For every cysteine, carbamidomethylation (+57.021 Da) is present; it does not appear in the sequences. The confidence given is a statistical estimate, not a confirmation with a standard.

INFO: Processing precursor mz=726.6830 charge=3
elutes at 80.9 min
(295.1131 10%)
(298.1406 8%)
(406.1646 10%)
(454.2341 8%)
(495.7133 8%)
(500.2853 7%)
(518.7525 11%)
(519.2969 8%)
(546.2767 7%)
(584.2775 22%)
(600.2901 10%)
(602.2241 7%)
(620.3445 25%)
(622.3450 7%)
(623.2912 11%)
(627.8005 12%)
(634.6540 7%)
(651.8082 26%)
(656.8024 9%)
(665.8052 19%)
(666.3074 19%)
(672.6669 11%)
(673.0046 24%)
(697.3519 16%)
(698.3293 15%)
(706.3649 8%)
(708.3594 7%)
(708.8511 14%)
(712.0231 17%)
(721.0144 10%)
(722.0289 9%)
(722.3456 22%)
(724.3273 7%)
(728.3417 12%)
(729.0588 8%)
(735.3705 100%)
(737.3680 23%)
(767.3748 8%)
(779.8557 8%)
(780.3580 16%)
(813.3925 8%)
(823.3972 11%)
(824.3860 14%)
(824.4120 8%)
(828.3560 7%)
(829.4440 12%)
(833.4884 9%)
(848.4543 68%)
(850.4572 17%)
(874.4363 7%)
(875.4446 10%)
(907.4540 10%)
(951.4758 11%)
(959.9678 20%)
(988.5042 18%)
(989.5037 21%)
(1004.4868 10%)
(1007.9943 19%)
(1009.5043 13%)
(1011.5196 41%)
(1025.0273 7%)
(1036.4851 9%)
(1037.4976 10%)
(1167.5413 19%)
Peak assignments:
519.2969: y4
620.3445: y5 +T
735.3705: y6 +D
848.4543: y7 +L
1011.5196: y8 +Y
1007.9943: y16++
907.4540: b7
454.2341: b7++
518.7525: b8++ +E
1167.5413: b9 +M
584.2775: b9++
665.8052: b10++ +Y
722.3456: b11++ +L
779.8557: b12++ +D
656.8024: b10-H2O++
721.0144: precursor-NH3+++
295.1131: MY internal
666.3074: b10++ 13C
Plausible peptides:
1. YPEIKFEEMYLDTVCLK (confidence 90%)
Modifications: only the fixed ones | Molecular formula: C100H152N20O30S2 | Calculated monoisotopic mass: 2177.0425 Da | Mass error: -7.0 ppm | Intensity explained: 44% | Backbone bonds with an ion: 8 of 16 | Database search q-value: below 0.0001

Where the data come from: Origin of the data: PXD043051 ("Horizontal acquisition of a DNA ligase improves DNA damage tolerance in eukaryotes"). Source organism: Adineta vaga. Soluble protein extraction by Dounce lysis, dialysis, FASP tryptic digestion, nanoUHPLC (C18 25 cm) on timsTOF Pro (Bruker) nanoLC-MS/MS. Conditions of this sample: material: whole animal soluble protein extract. Peptides were generated by digestion with trypsin. What were the spectra measured on? timsTOF Pro.